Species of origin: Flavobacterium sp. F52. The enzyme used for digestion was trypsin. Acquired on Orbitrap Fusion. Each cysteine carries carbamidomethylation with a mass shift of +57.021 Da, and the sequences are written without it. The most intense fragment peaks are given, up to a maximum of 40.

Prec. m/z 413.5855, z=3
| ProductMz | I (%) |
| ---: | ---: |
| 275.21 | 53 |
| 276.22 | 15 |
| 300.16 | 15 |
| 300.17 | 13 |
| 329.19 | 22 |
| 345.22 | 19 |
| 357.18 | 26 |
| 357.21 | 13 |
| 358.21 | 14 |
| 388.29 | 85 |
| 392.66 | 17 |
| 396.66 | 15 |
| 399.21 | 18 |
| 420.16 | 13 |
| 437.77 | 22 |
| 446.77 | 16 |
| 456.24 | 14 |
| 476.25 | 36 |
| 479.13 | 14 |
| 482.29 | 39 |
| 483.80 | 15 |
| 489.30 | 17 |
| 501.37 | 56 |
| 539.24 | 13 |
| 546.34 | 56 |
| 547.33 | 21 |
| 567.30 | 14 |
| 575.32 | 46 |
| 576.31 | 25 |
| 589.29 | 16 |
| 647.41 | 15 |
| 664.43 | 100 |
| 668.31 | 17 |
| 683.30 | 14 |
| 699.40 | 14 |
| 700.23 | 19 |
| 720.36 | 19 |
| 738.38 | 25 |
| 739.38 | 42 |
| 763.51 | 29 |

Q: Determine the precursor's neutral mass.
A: With 1.00728 as the proton mass, (m/z − 1.00728) × 3 = 1237.735 Da.

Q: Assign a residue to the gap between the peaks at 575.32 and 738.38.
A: Difference 163.06, in line with tyrosine (Y) (residue mass 163.06).

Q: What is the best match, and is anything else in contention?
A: FKAEVYILKK
Confidence: 99%

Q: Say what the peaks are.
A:
m/z 275.21: y(2)
m/z 388.29: y(3)
m/z 501.37: y(4)
m/z 664.43: y(5)
m/z 763.51: y(6)
m/z 446.77: y(7)++
m/z 482.29: y(8)++
m/z 546.34: y(9)++
m/z 476.25: b(4)
m/z 575.32: b(5)
m/z 738.38: b(6)
m/z 647.41: y(5)-NH3
m/z 437.77: y(7)-H2O++
m/z 329.19: b(3)-H2O
m/z 720.36: b(6)-H2O
m/z 300.16: AEV internal